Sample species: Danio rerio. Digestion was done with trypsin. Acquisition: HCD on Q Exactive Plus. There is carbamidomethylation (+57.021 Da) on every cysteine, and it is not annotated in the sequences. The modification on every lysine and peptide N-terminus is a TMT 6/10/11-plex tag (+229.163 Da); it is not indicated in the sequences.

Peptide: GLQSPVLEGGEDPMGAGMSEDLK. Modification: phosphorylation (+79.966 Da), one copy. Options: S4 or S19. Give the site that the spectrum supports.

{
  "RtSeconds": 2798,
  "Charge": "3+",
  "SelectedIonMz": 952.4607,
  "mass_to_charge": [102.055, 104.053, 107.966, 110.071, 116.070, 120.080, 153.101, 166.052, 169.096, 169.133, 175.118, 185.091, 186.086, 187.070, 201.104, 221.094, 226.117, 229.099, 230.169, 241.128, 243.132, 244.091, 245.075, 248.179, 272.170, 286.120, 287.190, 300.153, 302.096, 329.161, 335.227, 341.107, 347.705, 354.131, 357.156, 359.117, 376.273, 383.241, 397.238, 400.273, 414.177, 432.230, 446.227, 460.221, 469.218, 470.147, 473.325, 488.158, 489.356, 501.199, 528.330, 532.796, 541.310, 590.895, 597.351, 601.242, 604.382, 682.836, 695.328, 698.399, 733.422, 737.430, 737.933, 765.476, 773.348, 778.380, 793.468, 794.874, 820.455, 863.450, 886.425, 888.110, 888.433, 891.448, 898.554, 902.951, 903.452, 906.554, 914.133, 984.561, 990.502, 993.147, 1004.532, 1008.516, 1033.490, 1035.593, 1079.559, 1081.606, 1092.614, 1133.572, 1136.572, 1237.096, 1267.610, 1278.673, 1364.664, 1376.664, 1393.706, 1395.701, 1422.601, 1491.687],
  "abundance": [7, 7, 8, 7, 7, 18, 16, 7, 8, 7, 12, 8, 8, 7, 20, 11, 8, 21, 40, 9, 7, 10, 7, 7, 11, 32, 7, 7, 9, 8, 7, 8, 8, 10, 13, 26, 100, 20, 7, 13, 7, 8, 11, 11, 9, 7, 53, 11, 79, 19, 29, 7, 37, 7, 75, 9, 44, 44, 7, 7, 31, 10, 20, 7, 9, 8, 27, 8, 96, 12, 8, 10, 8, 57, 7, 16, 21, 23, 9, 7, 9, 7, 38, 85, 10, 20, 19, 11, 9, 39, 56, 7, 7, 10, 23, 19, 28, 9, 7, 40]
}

Supporting ion data: y5 at 820.455, b6 at 891.448 and y7 at 1008.516. Fit: S4, not S19. Modification site S4, peptide GLQS(+79.97)PVLEGGEDPMGAGMSEDLK.

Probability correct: 99%
Ions assigned: y1 (376.273); y2 (489.356); y3 (604.382); y4 (733.422); y5 (820.455); y7 (1008.516); y8 (1079.559); y9 (1136.572); y10 (1267.610); y11 (1364.664); y11²⁺ (682.836); b1 (287.190); b2 (400.273); b3 (528.330); b4 (695.328); b6 (891.448); b7 (1004.532); b8 (1133.572); b11 (1376.664); b12 (1491.687); y7-H2O (990.502); b4-H3PO4 (597.351); b6-H3PO4 (793.468); b7-H3PO4 (906.554); b8-H3PO4 (1035.593); b9-H3PO4 (1092.614); b11-H3PO4 (1278.673); b12-H3PO4 (1393.706); a6 (863.450); internal GAG (186.086); internal EG (187.070); internal PM-CO (201.104); internal PM (229.099); internal LE (243.132); internal EGG (244.091); internal ED (245.075); internal PMG (286.120); internal LEG (300.153); internal GED (302.096); internal PMGA (357.156); internal GGED (359.117); internal PMGAG (414.177); E immonium (102.055); M immonium (104.053); intact tag (230.169)